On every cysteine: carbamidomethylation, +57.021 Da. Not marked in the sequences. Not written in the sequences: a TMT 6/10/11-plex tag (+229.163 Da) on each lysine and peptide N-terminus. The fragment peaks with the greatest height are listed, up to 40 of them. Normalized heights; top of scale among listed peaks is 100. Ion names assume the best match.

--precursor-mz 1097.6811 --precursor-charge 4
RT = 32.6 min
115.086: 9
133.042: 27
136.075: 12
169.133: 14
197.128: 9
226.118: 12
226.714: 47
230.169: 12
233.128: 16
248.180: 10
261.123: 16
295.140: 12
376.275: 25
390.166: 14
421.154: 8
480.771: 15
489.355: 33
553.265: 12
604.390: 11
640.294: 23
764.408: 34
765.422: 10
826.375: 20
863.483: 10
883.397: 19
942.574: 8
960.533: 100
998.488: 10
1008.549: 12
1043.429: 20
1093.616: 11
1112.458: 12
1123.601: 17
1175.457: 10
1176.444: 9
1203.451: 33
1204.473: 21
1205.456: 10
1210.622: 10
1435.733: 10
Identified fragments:
133.042 → imm. C(cam)
136.075 → imm. Y
169.133 → int(PV-28)
197.128 → int(PV)
226.118 → int(PQ)
230.169 → whole tag
233.128 → int(PY-28)
261.123 → int(PY)
376.275 → y1
390.166 → int(PYE)
421.154 → int(CPY)
480.771 → y6^2
489.355 → y2
553.265 → b2
604.390 → y3
640.294 → b3
764.408 → y4
765.422 → y4 13C
826.375 → b4
863.483 → y5
883.397 → b5
960.533 → y6
1043.429 → b6
1123.601 → y7
1175.457 → a7
1176.444 → a7 13C
1203.451 → b7
1204.473 → b7 13C
1210.622 → y8
1435.733 → y10
Candidate: CYSWGCCPYESATCCDDGSSCCPQSYPVCDLK
Assignment confidence: very likely, 90%
Also possible: none
Modified residues: only the fixed ones
Molecular formula: C174[13C]8H269N45[15N]2O63S8
Precursor error: -7.1 ppm
Bond coverage: 15 of 31
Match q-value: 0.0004
Precursor neutral mass: 4386.695 Da
Order not shown by the fragments: C1-Y2, P8-C22, P23-Q24

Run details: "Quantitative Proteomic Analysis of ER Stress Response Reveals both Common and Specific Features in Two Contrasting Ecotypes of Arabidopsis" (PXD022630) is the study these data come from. Origin (species): Arabidopsis thaliana. Conditions of this sample: material: whole seedlings. Proteolysis was carried out with trypsin. Acquisition details: instrument Q Exactive, fragmentation HCD.